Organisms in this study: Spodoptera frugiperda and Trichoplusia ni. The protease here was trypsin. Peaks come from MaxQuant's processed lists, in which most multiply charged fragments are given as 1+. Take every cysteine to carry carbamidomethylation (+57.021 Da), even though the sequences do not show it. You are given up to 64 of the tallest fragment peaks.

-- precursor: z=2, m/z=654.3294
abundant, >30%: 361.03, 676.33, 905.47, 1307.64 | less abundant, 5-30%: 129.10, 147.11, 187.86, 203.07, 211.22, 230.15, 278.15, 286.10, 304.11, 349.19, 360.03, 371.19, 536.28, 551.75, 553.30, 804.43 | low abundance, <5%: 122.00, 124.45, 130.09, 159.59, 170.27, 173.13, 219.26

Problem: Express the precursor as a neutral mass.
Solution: 1306.644 Da, found by subtracting 1.00728 from the m/z and multiplying the difference by 2.

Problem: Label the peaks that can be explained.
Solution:
ion	m/z
y1-H2O	129.10
y1-NH3	130.09
y1	147.11
b2	203.07
int TK	230.15
y2	278.15
b3-H2O	286.10
b3	304.11
y3	349.19
y10^2	553.30
y6	676.33
y7	804.43
y8	905.47
precursor	1307.64

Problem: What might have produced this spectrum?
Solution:
  SDTVTKPTEAMK | 99%

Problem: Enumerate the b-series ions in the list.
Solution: b2 and b3.

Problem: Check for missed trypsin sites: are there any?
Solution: Missed cleavages: none.